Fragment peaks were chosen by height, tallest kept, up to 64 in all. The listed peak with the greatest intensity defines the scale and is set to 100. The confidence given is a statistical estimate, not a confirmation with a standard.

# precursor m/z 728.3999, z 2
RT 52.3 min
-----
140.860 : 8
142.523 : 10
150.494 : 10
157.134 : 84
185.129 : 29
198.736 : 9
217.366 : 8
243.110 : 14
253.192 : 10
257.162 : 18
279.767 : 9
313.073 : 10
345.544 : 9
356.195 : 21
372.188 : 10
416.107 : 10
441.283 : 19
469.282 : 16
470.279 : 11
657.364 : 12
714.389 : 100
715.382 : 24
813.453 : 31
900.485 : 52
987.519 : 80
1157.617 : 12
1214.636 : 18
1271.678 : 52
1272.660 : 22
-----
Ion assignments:
157.13  a2
185.13  b2
356.20  b5
441.28  a6
469.28  b6
657.36  y7
714.39  y8
813.45  y9
900.49  y10
987.52  y11
1157.62  y13
1214.64  y14
1271.68  y15
Top candidate: AIGGGLSSVGGGSSTIK[Label:13C(6)15N(2)] (prob. 99%)
Elemental formula: C54[13C]6H106N16[15N]2O23; Precursor error: +2.2 ppm; Explained intensity: 73%; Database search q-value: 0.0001

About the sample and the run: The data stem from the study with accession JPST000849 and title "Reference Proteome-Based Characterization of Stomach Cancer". Sample source (organism): Homo sapiens. Recorded for this sample: strain: MKN-74; material: cells; health: stomach cancer; fraction: fraction 7. Proteins were subjected to digestion with trypsin. Note that the data were acquired on Q Exactive with HCD fragmentation.